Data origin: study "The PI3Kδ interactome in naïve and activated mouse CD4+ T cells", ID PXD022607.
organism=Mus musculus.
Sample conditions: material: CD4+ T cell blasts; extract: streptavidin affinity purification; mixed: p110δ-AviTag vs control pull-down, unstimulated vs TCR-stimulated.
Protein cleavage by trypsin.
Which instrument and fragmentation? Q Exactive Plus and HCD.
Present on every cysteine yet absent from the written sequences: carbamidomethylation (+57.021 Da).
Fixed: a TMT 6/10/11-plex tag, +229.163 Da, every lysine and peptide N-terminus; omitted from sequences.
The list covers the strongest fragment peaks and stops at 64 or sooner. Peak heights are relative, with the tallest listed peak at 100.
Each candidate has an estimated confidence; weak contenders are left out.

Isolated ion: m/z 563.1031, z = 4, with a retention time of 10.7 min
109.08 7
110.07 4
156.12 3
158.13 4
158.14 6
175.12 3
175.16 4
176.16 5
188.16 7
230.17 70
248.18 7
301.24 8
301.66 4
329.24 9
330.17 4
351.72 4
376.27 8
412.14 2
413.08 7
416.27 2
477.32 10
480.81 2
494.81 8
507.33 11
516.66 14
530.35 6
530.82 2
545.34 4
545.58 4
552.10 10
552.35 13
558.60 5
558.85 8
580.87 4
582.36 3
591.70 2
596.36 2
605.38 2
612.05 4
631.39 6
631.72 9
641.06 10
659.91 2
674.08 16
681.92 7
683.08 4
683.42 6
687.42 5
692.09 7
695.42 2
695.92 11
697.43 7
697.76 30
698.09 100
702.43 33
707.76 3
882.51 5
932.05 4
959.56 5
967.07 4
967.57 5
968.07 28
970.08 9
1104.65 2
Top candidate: VSSQKTTKPQTK
Probability: 99%
Could also be: none in contention
Modifications: only the fixed ones
Theoretical neutral mass: 2248.3926 Da
Precursor error: -4.1 ppm
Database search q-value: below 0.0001
Precursor neutral mass: 2248.383 Da
Order not fixed by the main ion series: S3-K5
Peak assignments:
230.17 → whole tag
301.24 → a1
329.24 → b1
351.72 → y4++
376.27 → y1
416.27 → b2
477.32 → y2
494.81 → b5++
516.66 → b8+++
530.35 → y5++
545.34 → b6++
558.60 → parent-H2O++++
558.85 → parent-NH3++++
580.87 → y6++
591.70 → b10+++
605.38 → y3
612.05 → y10+++
631.39 → y7++
641.06 → y11+++
702.43 → y4